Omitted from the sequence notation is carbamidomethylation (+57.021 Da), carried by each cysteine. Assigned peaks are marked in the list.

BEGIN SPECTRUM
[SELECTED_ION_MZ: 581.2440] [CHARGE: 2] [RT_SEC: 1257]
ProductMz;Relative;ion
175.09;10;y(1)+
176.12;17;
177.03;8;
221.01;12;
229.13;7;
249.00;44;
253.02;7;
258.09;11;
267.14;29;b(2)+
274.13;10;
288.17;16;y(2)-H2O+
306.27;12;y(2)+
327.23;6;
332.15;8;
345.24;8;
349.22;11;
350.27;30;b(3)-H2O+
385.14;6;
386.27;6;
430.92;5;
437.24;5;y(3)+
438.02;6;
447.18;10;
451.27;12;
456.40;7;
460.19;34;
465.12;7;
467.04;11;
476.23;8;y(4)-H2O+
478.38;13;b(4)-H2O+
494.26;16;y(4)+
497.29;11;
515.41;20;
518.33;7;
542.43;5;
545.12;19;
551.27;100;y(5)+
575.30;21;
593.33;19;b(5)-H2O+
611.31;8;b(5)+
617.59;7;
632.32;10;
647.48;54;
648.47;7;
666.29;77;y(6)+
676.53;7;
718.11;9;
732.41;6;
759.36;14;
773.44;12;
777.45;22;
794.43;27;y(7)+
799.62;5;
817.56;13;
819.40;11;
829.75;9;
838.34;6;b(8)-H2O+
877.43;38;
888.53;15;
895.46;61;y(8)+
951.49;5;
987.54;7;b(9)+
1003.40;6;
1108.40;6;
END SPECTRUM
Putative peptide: EHTQDGGMMR [near certain]
Modified residues: none
Share of listed intensity explained: 43%
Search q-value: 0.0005
Precursor neutral mass: 1160.473 Da

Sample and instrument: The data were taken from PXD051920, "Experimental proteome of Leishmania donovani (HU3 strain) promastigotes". Sample organism: Leishmania donovani. The protease used was trypsin. The peptides were measured on LTQ Orbitrap Velos. Fragment masses are of low resolution, good to about 0.5 m/z.